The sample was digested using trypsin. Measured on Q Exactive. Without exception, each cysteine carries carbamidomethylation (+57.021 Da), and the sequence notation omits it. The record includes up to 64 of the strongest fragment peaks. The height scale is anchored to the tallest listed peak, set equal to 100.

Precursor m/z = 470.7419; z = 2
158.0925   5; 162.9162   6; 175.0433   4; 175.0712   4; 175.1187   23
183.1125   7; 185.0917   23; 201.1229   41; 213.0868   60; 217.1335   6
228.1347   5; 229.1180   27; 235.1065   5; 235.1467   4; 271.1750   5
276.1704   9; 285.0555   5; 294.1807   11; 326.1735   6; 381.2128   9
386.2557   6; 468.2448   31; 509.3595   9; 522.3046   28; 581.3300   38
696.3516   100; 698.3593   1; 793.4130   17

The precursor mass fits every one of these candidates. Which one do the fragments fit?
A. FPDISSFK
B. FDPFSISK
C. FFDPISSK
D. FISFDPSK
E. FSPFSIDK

Result: A, FPDISSFK. How many b and y ions does each candidate match? 6 for A, 2 for B, 1 for C, 1 for D and 2 for E.

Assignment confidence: 99%
Explained peaks: {"175.0712": "int(SS)", "183.1125": "int(IS-H2O)", "185.0917": "int(PD-CO)", "201.1229": "int(IS)", "213.0868": "int(PD)", "217.1335": "a2", "229.1180": "int(DI)", "235.1065": "int(SF)", "276.1704": "y2-H2O", "294.1807": "y2", "326.1735": "int(PDI)", "381.2128": "y3", "468.2448": "y4", "581.3300": "y5", "696.3516": "y6", "793.4130": "y7"}